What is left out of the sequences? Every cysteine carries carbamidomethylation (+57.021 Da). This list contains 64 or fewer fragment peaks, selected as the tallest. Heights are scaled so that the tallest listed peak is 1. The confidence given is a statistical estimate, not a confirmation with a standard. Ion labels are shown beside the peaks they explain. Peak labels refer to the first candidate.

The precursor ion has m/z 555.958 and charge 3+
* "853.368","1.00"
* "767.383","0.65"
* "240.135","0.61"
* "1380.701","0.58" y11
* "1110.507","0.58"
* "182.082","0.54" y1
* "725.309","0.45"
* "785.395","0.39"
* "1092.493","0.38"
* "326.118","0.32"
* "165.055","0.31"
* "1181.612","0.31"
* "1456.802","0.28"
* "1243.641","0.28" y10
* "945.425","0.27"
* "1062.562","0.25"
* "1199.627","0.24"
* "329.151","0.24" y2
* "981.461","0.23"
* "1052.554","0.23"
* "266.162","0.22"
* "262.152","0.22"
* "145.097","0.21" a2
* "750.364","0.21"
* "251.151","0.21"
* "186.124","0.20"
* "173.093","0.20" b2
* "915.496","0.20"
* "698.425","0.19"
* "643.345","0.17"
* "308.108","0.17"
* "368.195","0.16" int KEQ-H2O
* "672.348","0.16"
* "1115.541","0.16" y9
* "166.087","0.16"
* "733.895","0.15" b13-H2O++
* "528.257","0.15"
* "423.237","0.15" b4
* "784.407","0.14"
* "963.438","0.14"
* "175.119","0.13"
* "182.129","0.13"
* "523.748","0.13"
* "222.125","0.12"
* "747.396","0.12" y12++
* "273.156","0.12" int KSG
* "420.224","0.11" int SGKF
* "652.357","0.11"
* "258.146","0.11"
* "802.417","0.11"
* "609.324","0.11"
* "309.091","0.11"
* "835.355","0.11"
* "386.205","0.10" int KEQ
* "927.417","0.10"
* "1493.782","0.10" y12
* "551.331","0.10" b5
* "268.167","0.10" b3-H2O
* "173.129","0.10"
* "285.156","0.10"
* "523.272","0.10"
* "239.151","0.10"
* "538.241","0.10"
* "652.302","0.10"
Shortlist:
- ATIHKEQEKSGKFY (90%)
Modifications: none | Chemical formula: C75H116N20O23 | Matched intensity: 24% | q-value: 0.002 | Source protein: rRNA biogenesis protein RRP36 (CELE_T22H9.1, Q8MNX1) | Position in protein: 28-41 | Precursor neutral mass: 1664.852 Da | Peptide ends: one end was not made by the enzyme

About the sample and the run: Organism: Caenorhabditis elegans. The sample: strain: syp-4::ha(ie29); gfp::cosa-1(meIs8); genotype: HA-tagged SYP-4, GFP-tagged COSA-1; material: meiotic nuclei from germline; time: young adult (48 hours after L1); medium: peptone-enriched nematode growth medium with E. coli OP50; treatment: bait: anti-HA antibody (SYP-4::HA); extract: anti-HA immunoprecipitation, in-gel digestion. The peptides come from proteins digested with chymotrypsin.